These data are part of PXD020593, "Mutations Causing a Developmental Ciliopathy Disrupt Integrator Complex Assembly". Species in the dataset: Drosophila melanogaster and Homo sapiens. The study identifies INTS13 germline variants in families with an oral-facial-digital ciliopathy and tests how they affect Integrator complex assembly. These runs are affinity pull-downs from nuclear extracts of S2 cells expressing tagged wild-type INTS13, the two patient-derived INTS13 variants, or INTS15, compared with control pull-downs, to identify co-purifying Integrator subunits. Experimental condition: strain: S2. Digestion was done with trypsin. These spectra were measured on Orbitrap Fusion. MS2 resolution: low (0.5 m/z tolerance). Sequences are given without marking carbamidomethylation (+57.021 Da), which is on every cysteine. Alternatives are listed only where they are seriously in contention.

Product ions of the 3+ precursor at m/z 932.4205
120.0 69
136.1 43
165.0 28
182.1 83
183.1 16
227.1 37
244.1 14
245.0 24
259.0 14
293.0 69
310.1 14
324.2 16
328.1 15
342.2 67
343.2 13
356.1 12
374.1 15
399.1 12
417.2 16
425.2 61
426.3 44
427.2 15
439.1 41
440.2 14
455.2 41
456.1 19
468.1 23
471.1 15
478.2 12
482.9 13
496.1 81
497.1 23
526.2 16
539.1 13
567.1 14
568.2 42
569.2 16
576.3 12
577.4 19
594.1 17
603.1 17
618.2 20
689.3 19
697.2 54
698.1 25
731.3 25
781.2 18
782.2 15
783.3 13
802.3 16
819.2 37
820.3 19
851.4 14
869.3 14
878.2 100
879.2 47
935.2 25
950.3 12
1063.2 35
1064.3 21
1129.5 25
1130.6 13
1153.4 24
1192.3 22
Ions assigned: y1 +Y = 182.1 | y6 = 781.2 | y7 +P = 878.2 | b2 +IL = 227.1 | b3 +D = 342.2 | b4 +I = 455.2 | b5 +L = 568.2 | b6 +Y = 731.3 | b7 +A = 802.3 | b3-H2O = 324.2 | b10-H2O = 1129.5 | F immonium = 120.0 | Y immonium = 136.1 | b5 isotope = 569.2 | y7 isotope = 879.2 | b10-H2O isotope = 1130.6
Rank 1: ILDILYATEDGFAPPDDAPPEDEEY
Match confidence: very likely
Close rivals: nothing close
Mods: none | Formula: C126H179N25O47 | Precursor error: +0.4 ppm | Bonds covered: 9 of 24 | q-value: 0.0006 | Residues whose order the peaks leave open: T8-A18, P20-E24